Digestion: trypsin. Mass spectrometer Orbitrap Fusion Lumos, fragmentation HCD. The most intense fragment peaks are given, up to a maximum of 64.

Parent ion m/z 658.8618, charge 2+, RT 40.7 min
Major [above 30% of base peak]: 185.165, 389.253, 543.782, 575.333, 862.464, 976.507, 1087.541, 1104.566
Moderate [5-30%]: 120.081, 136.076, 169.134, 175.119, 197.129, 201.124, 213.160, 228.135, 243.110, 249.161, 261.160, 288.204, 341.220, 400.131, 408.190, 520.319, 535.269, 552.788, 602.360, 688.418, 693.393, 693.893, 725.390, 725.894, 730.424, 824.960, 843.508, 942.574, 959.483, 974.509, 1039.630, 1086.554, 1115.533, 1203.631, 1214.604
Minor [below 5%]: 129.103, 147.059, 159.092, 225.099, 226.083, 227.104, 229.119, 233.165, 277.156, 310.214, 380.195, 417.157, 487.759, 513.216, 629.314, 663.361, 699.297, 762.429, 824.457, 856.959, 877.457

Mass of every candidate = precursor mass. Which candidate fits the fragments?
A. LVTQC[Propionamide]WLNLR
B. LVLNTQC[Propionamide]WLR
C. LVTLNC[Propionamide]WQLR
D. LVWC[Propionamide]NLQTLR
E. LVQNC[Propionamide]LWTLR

Best fit: E
Per candidate, the matched b and y ions number 6 for A, 6 for B, 6 for C, 7 for D and 13 for E.

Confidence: 0.90
Explained peaks: 159.092 [imm. W], 175.119 [y1], 185.165 [a2], 213.160 [b2], 228.135 [int. VQ], 243.110 [int. QN], 288.204 [y2], 341.220 [b3], 389.253 [y3], 417.157 [int. QNC[Propionamide]], 543.782 [y8-H2O(2+)], 552.788 [y8(2+)], 575.333 [y4], 629.314 [b5], 688.418 [y5], 862.464 [y6], 959.483 [y7-NH3], 976.507 [y7], 1086.554 [y8-H2O], 1087.541 [y8-NH3], 1104.566 [y8], 1203.631 [y9]